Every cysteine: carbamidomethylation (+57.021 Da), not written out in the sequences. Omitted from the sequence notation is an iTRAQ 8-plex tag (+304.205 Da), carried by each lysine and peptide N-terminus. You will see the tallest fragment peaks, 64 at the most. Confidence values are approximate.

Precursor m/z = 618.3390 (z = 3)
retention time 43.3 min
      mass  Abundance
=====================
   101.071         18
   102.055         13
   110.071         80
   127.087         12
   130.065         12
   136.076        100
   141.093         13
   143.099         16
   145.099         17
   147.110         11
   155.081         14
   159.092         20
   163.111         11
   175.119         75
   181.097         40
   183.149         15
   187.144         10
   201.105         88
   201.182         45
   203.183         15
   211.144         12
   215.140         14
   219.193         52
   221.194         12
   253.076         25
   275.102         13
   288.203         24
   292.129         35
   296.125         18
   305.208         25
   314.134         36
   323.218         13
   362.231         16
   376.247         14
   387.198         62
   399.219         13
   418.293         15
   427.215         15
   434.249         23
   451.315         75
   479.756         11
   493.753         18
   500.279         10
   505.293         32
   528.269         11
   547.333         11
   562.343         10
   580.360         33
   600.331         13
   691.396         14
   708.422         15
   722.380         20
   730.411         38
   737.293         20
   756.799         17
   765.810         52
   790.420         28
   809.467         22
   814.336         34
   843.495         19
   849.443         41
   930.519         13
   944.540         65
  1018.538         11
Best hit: EIQDVEISTYVPR
Assignment confidence: confident
Molecular formula: C75[13C]7H133N20[15N]O27
Intensity explained: 19%
Backbone bonds with an ion: 6 of 12
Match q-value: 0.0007
Measured neutral mass: 1851.995 Da
Order not shown by the fragments: Q3-D4, V5-E6, S8-P12
Assignments: 101.071 [imm Q], 102.055 [imm E], 136.076 [imm Y], 175.119 [y1], 305.208 [whole tag], 434.249 [b1], 547.333 [b2], 722.380 [y6], 790.420 [b4], 1018.538 [b6]

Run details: The sample is from Penaeus vannamei. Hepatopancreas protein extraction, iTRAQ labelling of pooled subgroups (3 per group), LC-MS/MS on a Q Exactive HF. Conditions of this sample: material: hepatopancreas; treatment: white spot syndrome virus infection; time: 12 h post infection. The enzyme used for digestion was trypsin. Source instrument: Q Exactive HF.